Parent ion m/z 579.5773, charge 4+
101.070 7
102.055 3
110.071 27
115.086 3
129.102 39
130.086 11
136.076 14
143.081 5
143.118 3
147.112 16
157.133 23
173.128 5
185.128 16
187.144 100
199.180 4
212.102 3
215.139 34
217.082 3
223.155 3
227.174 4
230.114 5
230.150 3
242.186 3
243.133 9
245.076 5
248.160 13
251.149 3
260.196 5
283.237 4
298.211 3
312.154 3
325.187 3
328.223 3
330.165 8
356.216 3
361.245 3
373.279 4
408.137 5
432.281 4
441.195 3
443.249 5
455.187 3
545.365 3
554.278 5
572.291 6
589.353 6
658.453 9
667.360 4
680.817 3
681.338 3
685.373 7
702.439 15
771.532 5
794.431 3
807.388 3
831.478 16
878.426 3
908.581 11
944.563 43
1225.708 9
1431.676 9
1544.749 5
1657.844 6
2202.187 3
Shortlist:
  IAASLKDEYVSTEHILLALTK, 0.99
Molecular formula: C105H175N25O33
Precursor error: +0.7 ppm
Matched intensity: 41%
Backbone bonds with an ion: 11 of 20
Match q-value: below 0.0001
From protein: Chaperone protein ClpB (clpB, A0AA87TF51)
Position in protein: 97-117
Neutral mass: 2314.280 Da
Stretches of unproven order: A3-V10, S11-E13
Peak identities:
mz,ion
102.055,Imm-E
110.071,Imm-H
129.102,y1-H2O
130.086,y1-NH3
136.076,Imm-Y
147.112,y1
157.133,a2
185.128,b2
212.102,AAS-H2O internal
230.114,AAS internal
230.150,y2-H2O
248.160,y2
298.211,LLA internal
325.187,b4-H2O
361.245,y3
408.137,DEY internal
432.281,y4
455.187,STEH internal
545.365,y5
658.453,y6
771.532,y7
908.581,y8
1225.708,y11
1544.749,b14
1657.844,b15
2202.187,y20
Further peaks fit a co-eluting peptide: TILELSELIK (2+), giving b2 215.139, y2 260.196, b3 328.223, y3 373.279, y5 589.353, y6 702.439, y7 831.478, y8 944.563

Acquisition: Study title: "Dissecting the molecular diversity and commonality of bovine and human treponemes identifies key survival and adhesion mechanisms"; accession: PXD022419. Conditions of this sample: material: cell pellet. Proteolysis was carried out with trypsin. The measurements were made on Q Exactive.